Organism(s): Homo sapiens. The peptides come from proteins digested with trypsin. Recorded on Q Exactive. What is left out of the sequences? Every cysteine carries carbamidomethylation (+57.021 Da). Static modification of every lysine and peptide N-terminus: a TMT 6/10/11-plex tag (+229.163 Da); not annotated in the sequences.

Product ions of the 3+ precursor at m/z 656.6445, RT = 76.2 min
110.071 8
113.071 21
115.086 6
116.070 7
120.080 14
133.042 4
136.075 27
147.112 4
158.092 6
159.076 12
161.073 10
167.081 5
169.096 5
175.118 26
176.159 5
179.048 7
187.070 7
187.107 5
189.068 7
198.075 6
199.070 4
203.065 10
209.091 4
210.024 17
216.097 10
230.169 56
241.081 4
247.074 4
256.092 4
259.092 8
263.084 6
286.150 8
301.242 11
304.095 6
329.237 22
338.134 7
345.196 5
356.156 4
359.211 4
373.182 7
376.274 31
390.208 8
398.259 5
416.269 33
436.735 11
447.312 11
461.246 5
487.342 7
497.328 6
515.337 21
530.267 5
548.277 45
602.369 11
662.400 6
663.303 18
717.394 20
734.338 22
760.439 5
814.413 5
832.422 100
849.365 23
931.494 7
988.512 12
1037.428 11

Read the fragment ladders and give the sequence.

The uncharged mass of the precursor at m/z 656.6445 (3+) is 1966.912 Da.

y ladder, starting at 19.018 for water plus a proton, read from the C-terminus:
y1 175.118: +156.100 = R
y3 390.208: +215.090 = a gap that may be N + T, or Q + S (this step gives no order)
y4 461.246: +71.038 = A
y5 548.277: +87.031 = S
y6 663.303: +115.026 = D
y7 734.338: +71.035 = A
y8 849.365: +115.027 = D
y10 1037.428: +188.063 = a gap that may be G + M, or S + T (this step gives no order)
MH+ minus the last y ion: 930.49 = a gap, not read here

Stepping through the b ions from the N-terminus, beginning from a proton (1.007):
b1 329.237: +328.230 = V with the terminal +229.16
b2 416.269: +87.032 = S
b3 515.337: +99.068 = V
b4 602.369: +87.032 = S
b5 717.394: +115.025 = D
b6 832.422: +115.028 = D
b7 931.494: +99.072 = V
b8 988.512: +57.018 = G

From b 988.512, y 849.365 and the neutral mass: 131.05 = M

Putting the steps together: VSVSDDVGMDADSA[215.090]R. This is not a full sequence.

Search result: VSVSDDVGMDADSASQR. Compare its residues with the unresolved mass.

215.090 Da is SQ, whose residues add up to 215.091.
Peptide mass: 1966.910 Da (calculated).

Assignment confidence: confident
Labelled peaks: y1 = 175.118 | y3 = 390.208 | y4 = 461.246 | y5 = 548.277 | y6 = 663.303 | y7 = 734.338 | y8 = 849.365 | y10 = 1037.428 | b1 = 329.237 | b2 = 416.269 | b3 = 515.337 | b4 = 602.369 | b5 = 717.394 | b6 = 832.422 | b7 = 931.494 | b8 = 988.512 | y1-NH3 = 158.092 | y2-NH3 = 286.150 | y3-NH3 = 373.182 | y5-H2O = 530.267 | b2-H2O = 398.259 | b3-H2O = 497.328 | b6-H2O = 814.413 | a1 = 301.242 | a3 = 487.342 | internal SA = 159.076 | internal GM-CO = 161.073 | internal SV-H2O = 169.096 | internal DA = 187.070 | internal SV = 187.107 | internal GM = 189.068 | internal SD = 203.065 | internal SQ = 216.097 | internal MD = 247.074 | internal GMD = 304.095 | whole tag = 230.169